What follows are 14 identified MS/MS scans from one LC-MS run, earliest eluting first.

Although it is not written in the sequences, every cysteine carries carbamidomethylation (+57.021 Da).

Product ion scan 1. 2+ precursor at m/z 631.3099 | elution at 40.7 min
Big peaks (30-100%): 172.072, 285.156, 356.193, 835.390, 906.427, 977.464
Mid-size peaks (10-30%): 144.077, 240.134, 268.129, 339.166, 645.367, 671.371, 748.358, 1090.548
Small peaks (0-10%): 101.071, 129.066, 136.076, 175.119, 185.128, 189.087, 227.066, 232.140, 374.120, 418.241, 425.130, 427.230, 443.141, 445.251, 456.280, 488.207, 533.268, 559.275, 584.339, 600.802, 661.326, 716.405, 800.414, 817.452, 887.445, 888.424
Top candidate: [Carbamyl]-QIAASSQDSVGR, almost certain
Modifications: carbamylation on the N-terminus
Elemental formula: C49H84N18O21
Error: -0.5 ppm
Backbone bonds with an ion: 10 of 11
What each peak is:
101.071  imm Q
144.077  a1
172.072  b1
175.119  y1
185.128  int IA
232.140  y2
268.129  b2-NH3
285.156  b2
339.166  b3-NH3
356.193  b3
418.241  y4
427.230  b4
533.268  y5
661.326  y6
748.358  y7
835.390  y8
888.424  y9-H2O
906.427  y9
977.464  y10
1090.548  y11

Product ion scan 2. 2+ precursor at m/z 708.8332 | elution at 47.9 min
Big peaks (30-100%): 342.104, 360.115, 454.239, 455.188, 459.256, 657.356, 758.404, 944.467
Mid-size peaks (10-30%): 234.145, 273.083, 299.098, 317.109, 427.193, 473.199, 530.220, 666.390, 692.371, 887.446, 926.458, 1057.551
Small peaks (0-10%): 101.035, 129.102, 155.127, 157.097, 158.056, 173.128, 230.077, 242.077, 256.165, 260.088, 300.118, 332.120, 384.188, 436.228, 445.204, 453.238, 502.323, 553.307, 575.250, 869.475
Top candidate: [Carbamyl]-GGDSIGETPTPGASK, almost certain
Modifications: carbamylation on the N-terminus
Elemental formula: C57H93N17O25
Error: -0.7 ppm
Backbone bonds with an ion: 10 of 14
What each peak is:
101.035  b1
129.102  y1-H2O
158.056  b2
234.145  y2
242.077  int GDS-H2O
260.088  int GDS
273.083  b3
332.120  a4
342.104  b4-H2O
360.115  b4
445.204  a5
455.188  b5-H2O
459.256  y5
473.199  b5
530.220  b6
657.356  y7
758.404  y8
887.446  y9
926.458  y10-H2O
944.467  y10
1057.551  y11

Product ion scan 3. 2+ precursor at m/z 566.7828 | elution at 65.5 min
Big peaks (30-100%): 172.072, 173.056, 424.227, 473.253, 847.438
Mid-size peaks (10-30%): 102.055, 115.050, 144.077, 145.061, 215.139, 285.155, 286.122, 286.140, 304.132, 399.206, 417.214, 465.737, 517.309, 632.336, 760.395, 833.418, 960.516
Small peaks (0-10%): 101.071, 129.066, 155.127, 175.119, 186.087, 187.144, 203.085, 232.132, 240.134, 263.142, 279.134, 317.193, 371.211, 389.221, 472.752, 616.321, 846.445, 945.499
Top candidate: [Carbamyl]-EISQDSLAAR, almost certain
Modifications: carbamylation on the N-terminus
Elemental formula: C45H77N15O19
Error: -0.9 ppm
Backbone bonds with an ion: 7 of 9
What each peak is:
101.071  imm Q
102.055  imm E
145.061  a1
173.056  b1
175.119  y1
286.140  b2
317.193  y3
517.309  y5
632.336  y6
760.395  y7
960.516  y9

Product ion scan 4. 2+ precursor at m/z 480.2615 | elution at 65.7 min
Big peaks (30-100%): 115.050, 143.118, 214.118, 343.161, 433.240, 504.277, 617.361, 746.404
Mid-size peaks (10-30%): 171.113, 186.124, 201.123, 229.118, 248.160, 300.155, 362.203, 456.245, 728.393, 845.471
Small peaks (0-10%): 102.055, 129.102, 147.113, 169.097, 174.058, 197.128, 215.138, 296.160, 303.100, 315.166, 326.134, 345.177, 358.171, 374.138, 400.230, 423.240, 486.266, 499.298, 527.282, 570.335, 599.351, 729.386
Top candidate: [Carbamyl]-AVELAANTK, almost certain
Modifications: carbamylation on the N-terminus
Elemental formula: C40H70N12O15
Error: +0.1 ppm
Backbone bonds with an ion: 8 of 8
What each peak is:
102.055  imm E
115.050  b1
129.102  y1-H2O
147.113  y1
186.124  a2
201.123  int VE-CO
214.118  b2
229.118  int VE
248.160  y2
315.166  a3
343.161  b3
345.177  y3-NH3
358.171  int AANT
362.203  y3
423.240  y8++
433.240  y4
456.245  b4
486.266  y5-H2O
504.277  y5
527.282  b5
599.351  y6-H2O
617.361  y6
728.393  y7-H2O
746.404  y7
845.471  y8

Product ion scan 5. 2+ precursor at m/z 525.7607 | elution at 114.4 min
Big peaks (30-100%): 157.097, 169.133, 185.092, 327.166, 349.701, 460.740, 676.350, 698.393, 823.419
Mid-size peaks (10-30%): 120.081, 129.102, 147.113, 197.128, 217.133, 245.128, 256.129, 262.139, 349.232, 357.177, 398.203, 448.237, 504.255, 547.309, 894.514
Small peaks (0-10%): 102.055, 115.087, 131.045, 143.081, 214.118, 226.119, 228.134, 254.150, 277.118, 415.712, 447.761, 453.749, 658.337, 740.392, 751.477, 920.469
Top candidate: [Carbamyl]-SPFEVSVDK, almost certain
Modifications: carbamylation on the N-terminus
Elemental formula: C46H71N11O17
Error: +3.7 ppm
Backbone bonds with an ion: 7 of 8
What each peak is:
102.055  imm E
120.081  imm F
129.102  y1-H2O
131.045  b1
147.113  y1
262.139  y2
448.237  y4
460.740  y8++
547.309  y5
658.337  y6-H2O
676.350  y6
823.419  y7
920.469  y8

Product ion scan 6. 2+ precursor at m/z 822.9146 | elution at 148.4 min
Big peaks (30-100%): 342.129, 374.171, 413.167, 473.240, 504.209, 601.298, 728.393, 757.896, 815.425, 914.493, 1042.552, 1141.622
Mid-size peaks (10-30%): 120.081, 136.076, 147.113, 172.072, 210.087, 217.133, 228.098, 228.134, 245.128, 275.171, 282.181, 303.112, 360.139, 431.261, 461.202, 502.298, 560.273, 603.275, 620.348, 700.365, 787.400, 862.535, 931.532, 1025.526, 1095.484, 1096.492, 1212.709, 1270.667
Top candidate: [Carbamyl]-SPFEVQVSPEAGVQK, almost certain
Modifications: carbamylation on the N-terminus
Elemental formula: C72H113N19O25
Error: -0.5 ppm
Backbone bonds with an ion: 12 of 14
What each peak is:
120.081  imm F
147.113  y1
210.087  b2-H2O
217.133  int PF-CO
228.098  b2
228.134  int VQ
245.128  int PF
275.171  y2
374.171  int PFE
431.261  y4
473.240  int PFEV
502.298  y5
504.209  b4
601.298  int PFEVQ
603.275  b5
700.365  y13-H2O++
728.393  y7
757.896  y14++
815.425  y8
914.493  y9
1025.526  y10-NH3
1042.552  y10
1141.622  y11
1270.667  y12

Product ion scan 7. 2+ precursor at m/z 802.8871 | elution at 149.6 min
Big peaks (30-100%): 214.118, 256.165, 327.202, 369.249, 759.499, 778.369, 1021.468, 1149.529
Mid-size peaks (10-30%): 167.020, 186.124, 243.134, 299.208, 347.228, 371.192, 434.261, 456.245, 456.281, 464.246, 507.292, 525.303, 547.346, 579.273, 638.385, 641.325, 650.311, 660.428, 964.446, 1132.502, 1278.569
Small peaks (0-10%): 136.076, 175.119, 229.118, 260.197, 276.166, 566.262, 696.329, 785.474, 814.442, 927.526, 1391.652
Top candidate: [Carbamyl]-GILEQGWQADSTTR, almost certain
Modifications: carbamylation on the N-terminus
Elemental formula: C67H105N21O25
Error: +0.4 ppm
Backbone bonds with an ion: 11 of 13
What each peak is:
175.119  y1
186.124  a2
214.118  b2
243.134  int LE
276.166  y2
299.208  a3
327.202  b3
371.192  int LEQ
456.245  b4
464.246  y4
566.262  y10-H2O++
579.273  y5
641.325  b6
650.311  y6
696.329  y12++
778.369  y7
964.446  y8
1021.468  y9
1132.502  y10-NH3
1149.529  y10
1278.569  y11
1391.652  y12

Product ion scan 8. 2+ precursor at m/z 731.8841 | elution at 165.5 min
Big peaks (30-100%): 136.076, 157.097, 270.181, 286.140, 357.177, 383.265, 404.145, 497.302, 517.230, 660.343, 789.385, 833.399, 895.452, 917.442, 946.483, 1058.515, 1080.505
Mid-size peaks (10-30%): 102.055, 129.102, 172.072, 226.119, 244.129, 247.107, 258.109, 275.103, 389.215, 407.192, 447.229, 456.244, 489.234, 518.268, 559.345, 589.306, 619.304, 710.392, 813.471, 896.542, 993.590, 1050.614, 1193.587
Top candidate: [Carbamyl]-LILYQEAAATNGR, almost certain
Modifications: carbamylation on the N-terminus
Elemental formula: C63H103N19O21
Error: -2.7 ppm
Backbone bonds with an ion: 9 of 12
What each peak is:
102.055  imm E
129.102  a1
136.076  imm Y
157.097  b1
226.119  int AAT-H2O
244.129  int AAT
270.181  b2
383.265  b3
447.229  y4
518.268  y5
589.306  y6
660.343  y7
789.385  y8
917.442  y9
1080.505  y10
1193.587  y11

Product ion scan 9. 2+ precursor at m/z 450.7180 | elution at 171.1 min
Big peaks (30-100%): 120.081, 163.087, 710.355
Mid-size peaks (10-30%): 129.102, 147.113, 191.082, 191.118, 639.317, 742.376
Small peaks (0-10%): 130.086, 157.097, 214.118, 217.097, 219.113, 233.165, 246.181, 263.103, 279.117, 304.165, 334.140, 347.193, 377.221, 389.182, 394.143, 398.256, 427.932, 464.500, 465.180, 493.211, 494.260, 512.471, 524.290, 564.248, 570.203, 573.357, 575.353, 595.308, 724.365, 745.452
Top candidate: [Carbamyl]-FADFMVK, almost certain
Modifications: carbamylation on the N-terminus
Elemental formula: C42H61N9O11S
Error: +0.4 ppm
Backbone bonds with an ion: 6 of 6
What each peak is:
120.081  imm F
129.102  y1-H2O
130.086  y1-NH3
147.113  y1
163.087  a1
191.082  b1
246.181  y2
263.103  int DF
279.117  int FM
334.140  int ADF
377.221  y3
394.143  int DFM
465.180  int ADFM
493.211  int DFMV
524.290  y4
639.317  y5
710.355  y6

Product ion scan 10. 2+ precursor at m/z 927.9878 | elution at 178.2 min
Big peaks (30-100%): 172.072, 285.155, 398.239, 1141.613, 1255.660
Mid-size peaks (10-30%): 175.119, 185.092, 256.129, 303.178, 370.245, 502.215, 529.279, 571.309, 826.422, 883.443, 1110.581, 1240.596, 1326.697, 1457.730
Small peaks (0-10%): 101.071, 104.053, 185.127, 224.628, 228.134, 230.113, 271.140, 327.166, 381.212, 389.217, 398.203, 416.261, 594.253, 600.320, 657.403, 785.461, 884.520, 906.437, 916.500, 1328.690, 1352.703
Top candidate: [Carbamyl]-QLIMANPQMQQLIQR, almost certain
Modifications: carbamylation on the N-terminus
Elemental formula: C78H135N25O23S2
Error: +0.3 ppm
Backbone bonds with an ion: 12 of 14
What each peak is:
101.071  imm Q
104.053  imm M
172.072  b1
175.119  y1
285.155  b2
303.178  y2
370.245  a3
381.212  b3-NH3
398.239  b3
416.261  y3
529.279  b4
571.309  y9++
600.320  b5
657.403  y5
785.461  y6
916.500  y7
1141.613  y9
1255.660  y10
1326.697  y11
1457.730  y12

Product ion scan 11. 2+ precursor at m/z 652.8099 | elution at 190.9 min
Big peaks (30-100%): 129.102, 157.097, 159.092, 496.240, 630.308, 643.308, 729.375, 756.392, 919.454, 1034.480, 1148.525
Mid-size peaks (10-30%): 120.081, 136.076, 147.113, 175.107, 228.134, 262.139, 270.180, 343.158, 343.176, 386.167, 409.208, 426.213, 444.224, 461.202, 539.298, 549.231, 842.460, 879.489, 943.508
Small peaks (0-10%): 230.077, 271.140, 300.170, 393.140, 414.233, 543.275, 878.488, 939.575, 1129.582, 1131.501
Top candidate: [Carbamyl]-LNDYIFSFDK, almost certain
Modifications: carbamylation on the N-terminus
Elemental formula: C61H85N13O19
Error: -2.5 ppm
Backbone bonds with an ion: 9 of 9
What each peak is:
120.081  imm F
129.102  a1
136.076  imm Y
147.113  y1
157.097  b1
230.077  int ND
262.139  y2
271.140  b2
386.167  b3
393.140  int NDY
409.208  y3
496.240  y4
549.231  b4
643.308  y5
756.392  y6
919.454  y7
1034.480  y8
1131.501  y9-NH3
1148.525  y9

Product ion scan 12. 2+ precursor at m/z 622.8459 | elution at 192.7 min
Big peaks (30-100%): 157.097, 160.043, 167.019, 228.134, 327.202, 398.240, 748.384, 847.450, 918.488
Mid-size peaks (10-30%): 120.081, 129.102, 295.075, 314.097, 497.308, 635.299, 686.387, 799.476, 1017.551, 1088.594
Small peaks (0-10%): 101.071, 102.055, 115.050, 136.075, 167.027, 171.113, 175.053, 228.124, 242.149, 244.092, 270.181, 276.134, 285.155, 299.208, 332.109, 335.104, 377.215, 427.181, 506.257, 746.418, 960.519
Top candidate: [Carbamyl]-IAVAVLEETTR, almost certain
Modifications: carbamylation on the N-terminus
Elemental formula: C53H93N15O19
Error: +0.0 ppm
Backbone bonds with an ion: 8 of 10
What each peak is:
102.055  imm E
129.102  a1
157.097  b1
171.113  int AV
228.134  b2
242.149  int AVA
270.181  int VAV
299.208  a3
327.202  b3
377.215  y3
398.240  b4
497.308  b5
506.257  y4
635.299  y5
748.384  y6
847.450  y7
918.488  y8
1017.551  y9
1088.594  y10

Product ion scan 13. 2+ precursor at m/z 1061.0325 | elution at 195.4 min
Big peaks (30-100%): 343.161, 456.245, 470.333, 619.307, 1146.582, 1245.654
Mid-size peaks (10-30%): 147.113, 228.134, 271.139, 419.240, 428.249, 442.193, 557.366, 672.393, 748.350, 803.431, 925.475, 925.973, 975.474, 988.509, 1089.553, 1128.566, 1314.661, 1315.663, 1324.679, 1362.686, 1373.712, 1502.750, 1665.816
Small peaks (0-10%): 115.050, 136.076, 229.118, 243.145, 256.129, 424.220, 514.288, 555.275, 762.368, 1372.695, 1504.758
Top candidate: [Carbamyl]-AIDIYEQVGTNAMDSPLLK, almost certain
Modifications: carbamylation on the N-terminus
Elemental formula: C92H149N23O32S
Error: +2.1 ppm
Backbone bonds with an ion: 15 of 18
What each peak is:
115.050  b1
136.076  imm Y
147.113  y1
228.134  b2
229.118  int ID
343.161  b3
428.249  a4
456.245  b4
470.333  y4
557.366  y5
619.307  b5
672.393  y6
748.350  b6
803.431  y7
975.474  b8
988.509  y9
1089.553  y10
1128.566  y11-H2O
1146.582  y11
1245.654  y12
1373.712  y13
1502.750  y14
1665.816  y15

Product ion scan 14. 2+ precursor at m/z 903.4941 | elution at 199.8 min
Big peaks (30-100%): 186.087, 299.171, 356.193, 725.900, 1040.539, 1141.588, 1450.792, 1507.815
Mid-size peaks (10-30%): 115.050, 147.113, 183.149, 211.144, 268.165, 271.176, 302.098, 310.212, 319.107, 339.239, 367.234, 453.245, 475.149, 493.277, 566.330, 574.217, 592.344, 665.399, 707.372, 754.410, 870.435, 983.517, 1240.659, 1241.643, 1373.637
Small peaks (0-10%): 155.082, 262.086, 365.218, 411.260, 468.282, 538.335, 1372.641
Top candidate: [Carbamyl]-AALGPLVTGLYDVQAFK, almost certain
Modifications: carbamylation on the N-terminus
Elemental formula: C84H132N20O24
Error: +0.7 ppm
Backbone bonds with an ion: 15 of 16
What each peak is:
115.050  b1
147.113  y1
155.082  int GP
183.149  int PL-CO
186.087  b2
211.144  int PL
268.165  int LGP
271.176  a3
299.171  b3
310.212  int PLV
356.193  b4
365.218  y3
367.234  int GPLV
411.260  int PLVT
453.245  b5
468.282  int PLVTG
493.277  y4
538.335  a6
566.330  b6
592.344  y5
665.399  b7
707.372  y6
725.900  y13++
754.410  y14++
870.435  y7
983.517  y8
1040.539  y9
1141.588  y10
1240.659  y11
1450.792  y13
1507.815  y14

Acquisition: The sample derives from Homo sapiens. The study asks how loss of mitochondrial DNA affects the whole cell by comparing rho0 cells with their parental osteosarcoma line 143B.TK-. Proteome, phosphoproteome and ubiquitinome were quantified by SILAC with label-swap replicates, so each run holds a mix of both cell lines. Targeted metabolomics by MRM was done alongside. The sample: material: cells; strain: 143B.TK- and its rho0 derivative (mixed); method: SILAC labelling, Q Exactive; silac mix: rho0 cells versus parental 143B.TK- cells. Protease: trypsin. Method used for fragmentation: HCD.